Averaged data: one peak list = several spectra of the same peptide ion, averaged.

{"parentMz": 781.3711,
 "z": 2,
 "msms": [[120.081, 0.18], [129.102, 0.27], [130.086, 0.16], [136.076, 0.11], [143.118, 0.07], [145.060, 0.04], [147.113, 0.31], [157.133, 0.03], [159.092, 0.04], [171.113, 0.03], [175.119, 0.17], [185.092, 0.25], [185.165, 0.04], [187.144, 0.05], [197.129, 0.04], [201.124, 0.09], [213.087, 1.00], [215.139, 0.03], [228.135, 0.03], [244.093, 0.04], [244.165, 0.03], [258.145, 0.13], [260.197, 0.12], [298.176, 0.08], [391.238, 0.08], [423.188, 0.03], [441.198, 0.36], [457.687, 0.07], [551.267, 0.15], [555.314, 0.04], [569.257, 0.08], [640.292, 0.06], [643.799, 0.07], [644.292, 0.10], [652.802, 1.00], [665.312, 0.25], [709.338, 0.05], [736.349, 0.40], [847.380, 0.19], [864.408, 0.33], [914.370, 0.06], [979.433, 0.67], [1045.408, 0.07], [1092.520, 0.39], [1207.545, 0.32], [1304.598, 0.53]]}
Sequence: SGIPDIDQANC(cam)MIK (0.99)
Modifications: carbamidomethylation on C11
Chemical formula: C64H108N18O23S2
Monoisotopic mass: 1560.7276 Da
Bonds covered: 12 of 13
From protein: Probable hypoxanthine oxidase XdhD (xdhD, Q46814)
Protein positions: 657-670
Protein's organism: Escherichia coli
Peak labels: [(129.102, "y1-18"), (130.086, "y1-17"), (143.118, "internal-GI-28"), (145.060, "b2"), (147.113, "y1"), (171.113, "internal-GI"), (185.092, "internal-PD-28"), (213.087, "internal-PD"), (244.093, "internal-DQ"), (258.145, "b3"), (260.197, "y2"), (391.238, "y3"), (441.198, "internal-PDID"), (551.267, "y4"), (569.257, "internal-PDIDQ"), (640.292, "internal-PDIDQA"), (643.799, "y11-18^2"), (644.292, "y11-17^2"), (652.802, "y11^2"), (665.312, "y5"), (709.338, "y12^2"), (736.349, "y6"), (847.380, "y7-17"), (864.408, "y7"), (979.433, "y8"), (1092.520, "y9"), (1207.545, "y10"), (1304.598, "y11")]

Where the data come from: The sample was prepared from Escherichia coli. The method of fragmentation was HCD.